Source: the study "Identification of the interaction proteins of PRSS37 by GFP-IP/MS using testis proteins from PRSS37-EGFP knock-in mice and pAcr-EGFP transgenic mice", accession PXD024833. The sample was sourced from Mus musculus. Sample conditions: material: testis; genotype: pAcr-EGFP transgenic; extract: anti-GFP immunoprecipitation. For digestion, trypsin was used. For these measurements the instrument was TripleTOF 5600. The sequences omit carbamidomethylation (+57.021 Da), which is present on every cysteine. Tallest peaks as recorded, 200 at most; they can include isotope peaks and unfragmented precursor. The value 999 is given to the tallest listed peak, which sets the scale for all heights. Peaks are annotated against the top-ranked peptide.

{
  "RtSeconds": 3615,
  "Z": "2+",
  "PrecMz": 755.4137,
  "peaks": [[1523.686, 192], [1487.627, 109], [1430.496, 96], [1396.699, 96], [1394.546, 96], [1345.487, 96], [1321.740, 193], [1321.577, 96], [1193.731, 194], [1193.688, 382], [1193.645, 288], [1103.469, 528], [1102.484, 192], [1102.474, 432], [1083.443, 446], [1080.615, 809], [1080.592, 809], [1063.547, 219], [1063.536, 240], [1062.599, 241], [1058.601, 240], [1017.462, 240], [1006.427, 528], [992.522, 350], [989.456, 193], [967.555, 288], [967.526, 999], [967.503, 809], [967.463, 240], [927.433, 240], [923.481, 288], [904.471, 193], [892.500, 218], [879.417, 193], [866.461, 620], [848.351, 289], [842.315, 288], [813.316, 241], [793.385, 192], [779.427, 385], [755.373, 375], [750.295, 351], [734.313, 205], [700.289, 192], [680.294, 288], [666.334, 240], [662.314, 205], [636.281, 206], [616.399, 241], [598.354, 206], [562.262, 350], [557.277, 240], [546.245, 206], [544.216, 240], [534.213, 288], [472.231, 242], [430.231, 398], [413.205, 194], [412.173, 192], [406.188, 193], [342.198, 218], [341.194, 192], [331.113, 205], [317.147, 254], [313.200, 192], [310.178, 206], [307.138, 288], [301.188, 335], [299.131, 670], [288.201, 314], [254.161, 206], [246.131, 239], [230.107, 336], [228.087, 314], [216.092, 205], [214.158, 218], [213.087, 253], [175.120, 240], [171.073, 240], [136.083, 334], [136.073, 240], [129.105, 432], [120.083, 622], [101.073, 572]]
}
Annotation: 175.120 (y1 +R), 288.201 (y2 +L), 779.427 (y6), 866.461 (y7 +S), 967.526 (y8 +T), 1080.615 (y9 +L), 1193.688 (y10 +L), 1321.740 (y11 +Q), 317.147 (b3 +STQ), 430.231 (b4 +L), 1062.599 (y9-H2O), 299.131 (b3-H2O), 413.205 (b4-NH3)
Top candidate: STQLLTSYQSLLR
P(correct): 0.99
Modifications: none
Theoretical neutral mass: 1508.8199 Da
Mass error: -4.6 ppm
Share of listed intensity explained: 23%
Cleavages seen: 8 of 12
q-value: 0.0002
From protein: Nesprin-1 (Syne1, Q6ZWR6)
Organism: Mus musculus
Precursor neutral mass: 1508.813 Da
Order not shown by the fragments: S1-T2, Y8-L11